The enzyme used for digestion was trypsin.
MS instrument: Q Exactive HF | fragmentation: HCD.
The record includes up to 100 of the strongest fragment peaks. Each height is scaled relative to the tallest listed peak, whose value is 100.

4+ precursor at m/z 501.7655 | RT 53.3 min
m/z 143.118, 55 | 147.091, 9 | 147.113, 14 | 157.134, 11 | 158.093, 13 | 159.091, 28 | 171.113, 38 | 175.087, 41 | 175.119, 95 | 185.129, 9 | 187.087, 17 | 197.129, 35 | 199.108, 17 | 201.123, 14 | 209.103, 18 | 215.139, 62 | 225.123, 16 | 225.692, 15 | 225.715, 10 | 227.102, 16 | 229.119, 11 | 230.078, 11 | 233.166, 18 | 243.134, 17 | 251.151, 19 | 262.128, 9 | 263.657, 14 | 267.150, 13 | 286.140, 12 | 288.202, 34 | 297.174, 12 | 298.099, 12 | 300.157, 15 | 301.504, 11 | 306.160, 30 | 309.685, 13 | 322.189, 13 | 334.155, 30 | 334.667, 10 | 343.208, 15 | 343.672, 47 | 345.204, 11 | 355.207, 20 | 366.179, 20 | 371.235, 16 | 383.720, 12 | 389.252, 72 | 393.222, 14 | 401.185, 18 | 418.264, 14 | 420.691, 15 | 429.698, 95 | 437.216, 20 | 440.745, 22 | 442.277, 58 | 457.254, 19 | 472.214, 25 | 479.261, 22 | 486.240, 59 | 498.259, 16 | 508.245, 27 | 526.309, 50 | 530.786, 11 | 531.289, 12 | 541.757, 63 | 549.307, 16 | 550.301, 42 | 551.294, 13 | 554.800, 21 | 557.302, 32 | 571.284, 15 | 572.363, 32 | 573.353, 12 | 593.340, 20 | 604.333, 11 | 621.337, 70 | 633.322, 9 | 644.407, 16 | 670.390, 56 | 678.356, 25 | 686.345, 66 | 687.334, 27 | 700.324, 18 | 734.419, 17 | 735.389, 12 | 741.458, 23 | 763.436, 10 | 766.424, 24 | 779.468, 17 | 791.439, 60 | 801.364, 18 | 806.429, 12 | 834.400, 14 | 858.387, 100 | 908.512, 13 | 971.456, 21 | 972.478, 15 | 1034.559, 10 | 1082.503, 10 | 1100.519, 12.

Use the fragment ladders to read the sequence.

The precursor has m/z 501.7655 and charge 4+, which gives a neutral mass of 2003.033 Da.

The y ladder begins at 19.018 (water plus a proton) and is read from the C-terminus:
y1 175.119: +156.101 = R
y2 288.202: +113.083 = L/I
y3 389.252: +101.050 = T
y4 526.309: +137.057 = H
y5 686.345: +160.036 = C(+57.02)
y6 801.364: +115.019 = D
y7 858.387: +57.023 = G
y8 971.456: +113.069 = L/I
How far from the last y ion to MH+? 1032.58 = a gap, not read here

b ladder as read from the N-terminus, with a proton (1.007) as the base:
b2 229.119: +228.112 = a gap that may be D + L/I, or E + V, or M + P (this step gives no order)
b4 479.261: +250.142 = a gap that may be H + L/I (this step gives no order)
b5 550.301: +71.040 = A
b6 621.337: +71.036 = A
b7 734.419: +113.082 = L/I
b8 791.439: +57.020 = G

Given the precursor mass, the b ion at 791.439 and the y ion at 971.456 break bonds that are 242.15 apart: a gap that may be K + N (this step gives no order)

The steps fix [gap 228.112][gap 250.142]AALG[gap 242.15]LGDC(+57.02)HTLR, where a mass stands for residues that they leave open. L is written for L/I.

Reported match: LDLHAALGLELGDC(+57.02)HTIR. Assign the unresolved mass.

LD weighs 228.111, for the gap of 228.112.
LH weighs 250.143, for the gap of 250.142.
LE weighs 242.127, for the gap of 242.15.
Its calculated mass is 2003.026 Da, and the precursor gives 2003.033.

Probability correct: 99%
Annotation: 858.387 y7 | 429.698 y7++ | 175.119 y1 | 389.252 y3 | 621.337 b6 | 686.345 y5 | 541.757 y9-H2O++ | 215.139 int. TI | 791.439 b8 | 486.240 y8++ | 143.118 int. LG-CO | 526.309 y4 | 343.672 y5++ | 550.301 b5 | 171.113 int. LG | 197.129 int. TI-H2O | 288.202 y2 | 479.261 b4 | 971.456 y8 | 437.216 int. DLHA | 366.179 int. DLH | 593.340 b12-H2O++ | 251.151 int. LH | 401.185 y6++ | 801.364 y6 | 209.103 int. HA | 734.419 b7 | 243.134 int. LE | 225.123 int. LE-H2O | 371.235 y3-H2O | 420.691 y7-H2O++ | 300.157 int. GLE | 263.657 y4++ | 393.222 int. LHAA | 201.123 a2 | 322.189 int. LHA | 158.093 y1-NH3 | 286.140 int. LGD | 1100.519 y9 | 298.099 int. C(+57.02)H | 229.119 b2 | 157.134 int. AL-CO | 1082.503 y9-H2O | 334.667 y5-H2O++ | 185.129 int. AL
Further peaks fit a co-eluting peptide: RADEVEAWMASLK/3 at m/z 502.59, with 147.113 y1 | 418.264 y4 | 472.214 b4 | 549.307 y5 | 571.284 b5 | 700.324 b6 | 735.389 y6